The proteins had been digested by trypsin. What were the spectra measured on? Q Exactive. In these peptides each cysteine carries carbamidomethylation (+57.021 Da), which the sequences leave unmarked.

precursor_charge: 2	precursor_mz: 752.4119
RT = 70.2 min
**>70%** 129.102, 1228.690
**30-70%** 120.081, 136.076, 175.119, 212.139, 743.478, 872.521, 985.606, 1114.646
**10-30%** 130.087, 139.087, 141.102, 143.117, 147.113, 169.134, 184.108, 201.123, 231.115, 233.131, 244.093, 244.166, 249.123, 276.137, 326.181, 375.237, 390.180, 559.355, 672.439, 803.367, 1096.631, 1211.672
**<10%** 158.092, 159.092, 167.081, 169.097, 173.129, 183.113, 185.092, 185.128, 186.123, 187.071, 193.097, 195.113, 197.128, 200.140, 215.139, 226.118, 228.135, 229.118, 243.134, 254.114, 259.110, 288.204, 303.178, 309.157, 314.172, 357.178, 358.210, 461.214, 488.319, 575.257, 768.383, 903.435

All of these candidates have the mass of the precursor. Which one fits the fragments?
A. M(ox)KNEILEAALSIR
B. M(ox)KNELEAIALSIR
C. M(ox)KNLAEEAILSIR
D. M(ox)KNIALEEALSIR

B.

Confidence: 99%
Peak identities: 158.092 (y1-NH3); 173.129 (internal-LS-CO); 175.119 (y1); 183.113 (internal-LS-H2O); 185.128 (internal-AI); 201.123 (internal-LS); 212.139 (b2-CH4SO); 215.139 (internal-EL-CO); 243.134 (internal-EL); 244.093 (internal-NE); 259.110 (b2-NH3); 276.137 (b2); 288.204 (y2); 314.172 (internal-LEA); 326.181 (b3-CH4SO); 357.178 (internal-NEL); 358.210 (y3-NH3); 375.237 (y3); 390.180 (b3); 488.319 (y4); 559.355 (y5); 672.439 (y6); 743.478 (y7); 872.521 (y8); 985.606 (y9); 1096.631 (y10-H2O); 1114.646 (y10); 1211.672 (y11-NH3); 1228.690 (y11)